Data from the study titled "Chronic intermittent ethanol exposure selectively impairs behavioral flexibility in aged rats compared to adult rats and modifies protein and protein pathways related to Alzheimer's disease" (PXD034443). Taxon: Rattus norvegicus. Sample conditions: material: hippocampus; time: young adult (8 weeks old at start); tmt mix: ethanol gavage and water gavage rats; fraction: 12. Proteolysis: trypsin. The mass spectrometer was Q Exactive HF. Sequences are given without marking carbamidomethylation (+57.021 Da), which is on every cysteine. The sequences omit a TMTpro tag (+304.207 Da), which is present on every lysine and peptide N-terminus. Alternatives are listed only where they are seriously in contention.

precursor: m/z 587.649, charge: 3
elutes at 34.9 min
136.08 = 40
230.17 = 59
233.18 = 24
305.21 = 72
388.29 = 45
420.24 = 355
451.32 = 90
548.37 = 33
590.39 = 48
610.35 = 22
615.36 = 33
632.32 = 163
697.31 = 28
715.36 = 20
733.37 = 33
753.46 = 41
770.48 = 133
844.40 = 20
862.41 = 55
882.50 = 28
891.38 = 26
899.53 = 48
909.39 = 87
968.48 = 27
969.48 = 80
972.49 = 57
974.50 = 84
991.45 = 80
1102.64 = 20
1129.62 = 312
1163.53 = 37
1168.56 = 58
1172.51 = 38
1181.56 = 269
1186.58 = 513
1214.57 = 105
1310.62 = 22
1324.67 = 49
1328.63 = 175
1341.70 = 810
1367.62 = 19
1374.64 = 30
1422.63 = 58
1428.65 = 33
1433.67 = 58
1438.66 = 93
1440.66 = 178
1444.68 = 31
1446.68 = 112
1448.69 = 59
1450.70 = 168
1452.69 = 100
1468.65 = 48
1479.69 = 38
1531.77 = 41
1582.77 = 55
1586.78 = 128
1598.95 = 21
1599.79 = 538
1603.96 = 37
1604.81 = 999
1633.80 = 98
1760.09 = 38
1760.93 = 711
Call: DPDTEEYRK
ID confidence: high
Matched intensity: 39%
Bond coverage: 6 of 8
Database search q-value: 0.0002
From protein: Nucleoprotein TPR (Tpr, F1MA98)
Location: 1348-1356
Protein's organism: Rattus norvegicus
Precursor neutral mass: 1759.925 Da
Order not fixed by the main ion series: P2-D3, Y7-R8
Peak annotations: y8 = 1341.70, parent = 1760.93, b1 = 420.24, y6 = 1129.62, b3 = 632.32, y3 = 770.48, y1 = 451.32, b6 = 991.45, whole tag = 305.21, b5 = 862.41, y8-NH3 = 1324.67, y4 = 899.53, y2-NH3 = 590.39, y3-NH3 = 753.46, Y immonium = 136.08, b4 = 733.37, y4-NH3 = 882.50, b8 = 1310.62, b4-H2O = 715.36, b5-H2O = 844.40